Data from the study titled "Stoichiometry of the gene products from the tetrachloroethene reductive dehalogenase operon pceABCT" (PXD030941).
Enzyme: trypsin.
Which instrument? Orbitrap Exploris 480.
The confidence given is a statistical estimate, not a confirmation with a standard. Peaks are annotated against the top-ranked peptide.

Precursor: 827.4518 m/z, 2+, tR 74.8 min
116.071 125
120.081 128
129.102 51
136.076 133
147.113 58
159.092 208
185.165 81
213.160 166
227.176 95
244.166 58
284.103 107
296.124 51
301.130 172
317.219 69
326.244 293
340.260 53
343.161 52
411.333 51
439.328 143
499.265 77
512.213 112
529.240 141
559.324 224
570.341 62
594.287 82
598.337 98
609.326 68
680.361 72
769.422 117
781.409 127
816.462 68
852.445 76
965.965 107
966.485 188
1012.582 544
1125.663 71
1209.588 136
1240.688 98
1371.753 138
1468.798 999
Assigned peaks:
y1 +K 147.113
y2 +P 244.166
y5 +PFA 559.324
y8 +SGL 816.462
y10 +PV 1012.582
y11 +I 1125.663
y12 +D 1240.688
b2 +WN 301.130
b4 +ID 529.240
y1-H2O 129.102
b2-NH3 284.103
b4-NH3 512.213
internal NID 343.161
imm. F 120.081
imm. W 159.092
Candidates, best first:
#1 WNIDIPVSGLPFAPK (confidence 99%)
Modifications: none
Mass error: -2.2 ppm
Cleavages seen: 8 of 14
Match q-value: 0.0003
Measured neutral mass: 1652.889 Da
Residues whose order the peaks leave open: W1-N2, P6-V7, S8-L10, P11-A13
Another precursor seems to contribute: IVLLLPGPINDQGWNATAYEGLK [z=3] - b2 213.160, y3 317.219, b3 326.244, b4 439.328, y5 609.326, y6 680.361, y7 781.409, y8 852.445, y9 966.485, y11 1209.588